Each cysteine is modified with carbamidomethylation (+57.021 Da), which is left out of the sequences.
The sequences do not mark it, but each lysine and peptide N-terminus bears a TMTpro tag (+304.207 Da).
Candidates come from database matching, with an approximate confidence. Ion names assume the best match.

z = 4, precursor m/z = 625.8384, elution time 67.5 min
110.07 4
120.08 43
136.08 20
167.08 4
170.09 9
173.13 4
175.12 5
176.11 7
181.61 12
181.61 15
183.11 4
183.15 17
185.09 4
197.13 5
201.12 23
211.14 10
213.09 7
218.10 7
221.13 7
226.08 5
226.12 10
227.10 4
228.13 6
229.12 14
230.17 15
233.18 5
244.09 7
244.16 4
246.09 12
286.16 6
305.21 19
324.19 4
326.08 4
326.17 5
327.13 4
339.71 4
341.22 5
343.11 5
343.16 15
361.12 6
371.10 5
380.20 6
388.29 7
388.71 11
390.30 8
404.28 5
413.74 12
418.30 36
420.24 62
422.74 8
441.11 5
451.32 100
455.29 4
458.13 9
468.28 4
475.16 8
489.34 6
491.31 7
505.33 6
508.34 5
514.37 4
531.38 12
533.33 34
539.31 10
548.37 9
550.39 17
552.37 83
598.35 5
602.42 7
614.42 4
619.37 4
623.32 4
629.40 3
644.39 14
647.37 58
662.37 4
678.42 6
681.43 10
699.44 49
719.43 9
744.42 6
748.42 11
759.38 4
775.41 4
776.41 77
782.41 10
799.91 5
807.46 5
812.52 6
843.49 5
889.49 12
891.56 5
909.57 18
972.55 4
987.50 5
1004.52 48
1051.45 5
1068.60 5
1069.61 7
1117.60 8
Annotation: y1 (451.32); y2 (552.37); y3 (699.44); y4 (812.52); y5 (909.57); y5²⁺ (455.29); b1 (420.24); b2 (533.33); b3 (647.37); b4 (776.41); b5 (889.49); b6 (1004.52); b7 (1117.60); y3-H2O (681.43); y3-H2O²⁺ (341.22); y5-H2O (891.56); b4-NH3 (759.38); b6-NH3 (987.50); a2 (505.33); a3 (619.37); a4 (748.42); internal PL-CO (183.15); internal DP-CO (185.09); internal ID-CO (201.12); internal PL (211.14); internal DP (213.09); internal NM-CO (218.10); internal NE-H2O (226.08); internal IN (228.13); internal ID (229.12); internal NE (244.09); internal NM (246.09); internal DPL (326.17); internal NDP (327.13); internal DIN (343.16); internal MND (361.12); internal NMND (475.16); imm(F) (120.08); whole tag (305.21)
Best hit: DINEIDINMNDPLFTK [very high]
Modified residues: only the fixed ones | Formula: C98[13C]14H180N22[15N]4O35S | Calculated monoisotopic mass: 2499.3176 Da | Mass error: +2.7 ppm | Bonds covered: 12 of 15 | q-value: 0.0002 | Species: Homo sapiens | Precursor neutral mass: 2499.324 Da

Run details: The material is from Homo sapiens. Sample details: material: Merkel cell carcinoma cells. Enzyme used for proteolysis: trypsin. The mass spectrometer used was Orbitrap Eclipse, with HCD as the fragmentation method.